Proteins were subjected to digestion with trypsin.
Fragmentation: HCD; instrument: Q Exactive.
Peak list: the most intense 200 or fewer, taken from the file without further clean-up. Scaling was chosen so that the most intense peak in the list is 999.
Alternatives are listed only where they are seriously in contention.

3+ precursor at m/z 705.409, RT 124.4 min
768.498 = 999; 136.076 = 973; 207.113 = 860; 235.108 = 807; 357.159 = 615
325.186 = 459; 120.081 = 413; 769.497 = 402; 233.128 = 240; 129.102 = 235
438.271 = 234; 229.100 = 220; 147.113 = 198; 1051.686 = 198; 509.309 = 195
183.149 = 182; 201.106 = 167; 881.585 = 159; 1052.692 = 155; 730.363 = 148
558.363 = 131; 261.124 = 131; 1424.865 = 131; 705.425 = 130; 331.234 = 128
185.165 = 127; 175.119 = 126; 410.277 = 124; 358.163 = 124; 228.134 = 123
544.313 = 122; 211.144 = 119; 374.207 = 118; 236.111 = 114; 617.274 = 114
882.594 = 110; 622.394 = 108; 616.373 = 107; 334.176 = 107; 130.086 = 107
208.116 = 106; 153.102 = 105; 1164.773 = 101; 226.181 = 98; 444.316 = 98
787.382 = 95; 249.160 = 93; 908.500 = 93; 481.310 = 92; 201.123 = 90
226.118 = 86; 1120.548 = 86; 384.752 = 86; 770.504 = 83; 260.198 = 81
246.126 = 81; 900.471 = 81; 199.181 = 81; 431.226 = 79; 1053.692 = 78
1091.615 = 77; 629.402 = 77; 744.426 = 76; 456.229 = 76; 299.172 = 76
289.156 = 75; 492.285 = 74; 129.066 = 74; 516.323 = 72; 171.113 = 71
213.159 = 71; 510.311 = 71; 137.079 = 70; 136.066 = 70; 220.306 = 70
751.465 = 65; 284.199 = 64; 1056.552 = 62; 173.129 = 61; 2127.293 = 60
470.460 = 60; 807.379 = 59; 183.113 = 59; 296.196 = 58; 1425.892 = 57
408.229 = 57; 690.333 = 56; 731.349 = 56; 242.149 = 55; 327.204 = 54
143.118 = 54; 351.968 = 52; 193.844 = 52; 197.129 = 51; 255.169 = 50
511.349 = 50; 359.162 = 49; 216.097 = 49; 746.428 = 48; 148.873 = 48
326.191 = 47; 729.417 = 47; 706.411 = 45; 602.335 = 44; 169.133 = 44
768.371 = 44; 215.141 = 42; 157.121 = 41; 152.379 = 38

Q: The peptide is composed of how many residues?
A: 19 residues.

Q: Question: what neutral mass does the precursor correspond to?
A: 2113.205 Da, found by subtracting 1.00728 from the m/z and multiplying the difference by 3.

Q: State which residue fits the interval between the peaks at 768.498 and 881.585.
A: Gap of 113.087 observed, consistent with residue mass 113.084 for leucine or isoleucine (L/I).

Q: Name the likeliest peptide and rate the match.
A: AYVPMQPYIGLLPLNIALK, probability 99%

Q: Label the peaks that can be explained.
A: y1 +K = 147.113, y2 +L = 260.198, y3 +A = 331.234, y4 +I = 444.316, y5 +N = 558.363, y7 +PL = 768.498, y7++ = 384.752, y8 +L = 881.585, y10 +GL = 1051.686, y11 +I = 1164.773, b2 +AY = 235.108, b3 +V = 334.176, b4 +P = 431.226, b6 +MQ = 690.333, b7 +P = 787.382, b10 +YIG = 1120.548, y1-H2O = 129.102, y1-NH3 = 130.086, y7-NH3 = 751.465, a2 = 207.113, int. IG-CO = 143.118, int. VP-CO = 169.133, int. IG = 171.113, int. LP-CO = 183.149, int. VP = 197.129, int. PM-CO = 201.106, int. LP = 211.144, int. QP = 226.118, int. LN = 228.134, int. PM = 229.100, int. PY-CO = 233.128, int. PY = 261.124, int. IGL = 284.199, int. NIA = 299.172, int. PLN = 325.186, int. PMQ = 357.159, int. PYI = 374.207, int. LPLN = 438.271, int. VPMQ = 456.229, int. PLNIA = 509.309, int. PYIGL = 544.313, int. PMQPY = 617.274, int. PLNIAL = 622.394, int. PMQPYI = 730.363, Y immonium = 136.076, Y immonium isotope = 137.079, a2 isotope = 208.116, b2 isotope = 236.111, int. PLN isotope = 326.191, int. PMQ isotope = 358.163, int. PLNIA isotope = 510.311, y7 isotope = 769.497, y7 2nd isotope = 770.504, y8 isotope = 882.594, y10 isotope = 1052.692, y10 2nd isotope = 1053.692